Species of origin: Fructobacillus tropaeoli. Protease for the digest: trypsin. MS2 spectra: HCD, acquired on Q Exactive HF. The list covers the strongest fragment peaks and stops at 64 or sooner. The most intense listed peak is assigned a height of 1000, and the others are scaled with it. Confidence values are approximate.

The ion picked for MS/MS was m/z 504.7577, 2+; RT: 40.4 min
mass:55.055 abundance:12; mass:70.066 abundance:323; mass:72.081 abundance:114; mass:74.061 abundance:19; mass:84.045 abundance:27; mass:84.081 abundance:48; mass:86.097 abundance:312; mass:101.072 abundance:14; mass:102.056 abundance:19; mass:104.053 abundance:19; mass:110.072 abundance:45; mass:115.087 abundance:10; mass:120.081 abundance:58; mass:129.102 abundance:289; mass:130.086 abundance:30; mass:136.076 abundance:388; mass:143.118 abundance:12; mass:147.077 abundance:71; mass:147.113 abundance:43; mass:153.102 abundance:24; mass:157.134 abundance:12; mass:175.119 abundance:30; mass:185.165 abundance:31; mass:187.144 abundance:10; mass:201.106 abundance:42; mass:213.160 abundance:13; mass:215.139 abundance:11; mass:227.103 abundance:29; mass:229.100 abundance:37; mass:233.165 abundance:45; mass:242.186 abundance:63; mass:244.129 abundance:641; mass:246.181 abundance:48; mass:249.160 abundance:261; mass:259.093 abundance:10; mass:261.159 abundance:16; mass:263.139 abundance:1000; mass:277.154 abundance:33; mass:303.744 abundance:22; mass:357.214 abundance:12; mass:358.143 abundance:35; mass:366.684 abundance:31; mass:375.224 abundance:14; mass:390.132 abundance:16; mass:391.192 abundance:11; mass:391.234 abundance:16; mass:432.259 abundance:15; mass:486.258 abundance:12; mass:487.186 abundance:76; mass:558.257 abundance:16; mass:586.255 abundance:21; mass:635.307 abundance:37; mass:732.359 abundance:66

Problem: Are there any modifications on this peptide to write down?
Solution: No, none to report.

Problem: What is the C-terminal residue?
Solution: Residue: lysine (K).

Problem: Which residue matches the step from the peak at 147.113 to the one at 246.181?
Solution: They sit 99.068 apart, and that matches valine (V) (residue mass 99.068).

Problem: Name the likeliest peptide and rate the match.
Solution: YLPMEEVK
Probability correct: 99%

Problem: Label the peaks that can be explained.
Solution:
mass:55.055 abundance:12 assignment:unassigned; mass:70.066 abundance:323 assignment:imm P; mass:72.081 abundance:114 assignment:imm V; mass:74.061 abundance:19 assignment:unassigned; mass:84.045 abundance:27 assignment:imm E-H2O; mass:84.081 abundance:48 assignment:imm K-NH3; mass:86.097 abundance:312 assignment:imm L/I; mass:101.072 abundance:14 assignment:unassigned; mass:102.056 abundance:19 assignment:imm E; mass:104.053 abundance:19 assignment:imm M; mass:110.072 abundance:45 assignment:unassigned; mass:115.087 abundance:10 assignment:unassigned; mass:120.081 abundance:58 assignment:unassigned; mass:129.102 abundance:289 assignment:y1-H2O; mass:130.086 abundance:30 assignment:y1-NH3; mass:136.076 abundance:388 assignment:imm Y; mass:143.118 abundance:12 assignment:unassigned; mass:147.077 abundance:71 assignment:unassigned; mass:147.113 abundance:43 assignment:y1; mass:153.102 abundance:24 assignment:unassigned; mass:157.134 abundance:12 assignment:unassigned; mass:175.119 abundance:30 assignment:unassigned; mass:185.165 abundance:31 assignment:unassigned; mass:187.144 abundance:10 assignment:unassigned; mass:201.106 abundance:42 assignment:unassigned; mass:213.160 abundance:13 assignment:unassigned; mass:215.139 abundance:11 assignment:unassigned; mass:227.103 abundance:29 assignment:unassigned; mass:229.100 abundance:37 assignment:unassigned; mass:233.165 abundance:45 assignment:unassigned; mass:242.186 abundance:63 assignment:unassigned; mass:244.129 abundance:641 assignment:unassigned; mass:246.181 abundance:48 assignment:y2; mass:249.160 abundance:261 assignment:a2; mass:259.093 abundance:10 assignment:unassigned; mass:261.159 abundance:16 assignment:unassigned; mass:263.139 abundance:1000 assignment:unassigned; mass:277.154 abundance:33 assignment:b2; mass:303.744 abundance:22 assignment:unassigned; mass:357.214 abundance:12 assignment:y3-H2O; mass:358.143 abundance:35 assignment:int(PME); mass:366.684 abundance:31 assignment:y6^2; mass:375.224 abundance:14 assignment:y3; mass:390.132 abundance:16 assignment:int(MEE); mass:391.192 abundance:11 assignment:unassigned; mass:391.234 abundance:16 assignment:unassigned; mass:432.259 abundance:15 assignment:unassigned; mass:486.258 abundance:12 assignment:y4-H2O; mass:487.186 abundance:76 assignment:int(PMEE); mass:558.257 abundance:16 assignment:unassigned; mass:586.255 abundance:21 assignment:int(PMEEV); mass:635.307 abundance:37 assignment:y5; mass:732.359 abundance:66 assignment:y6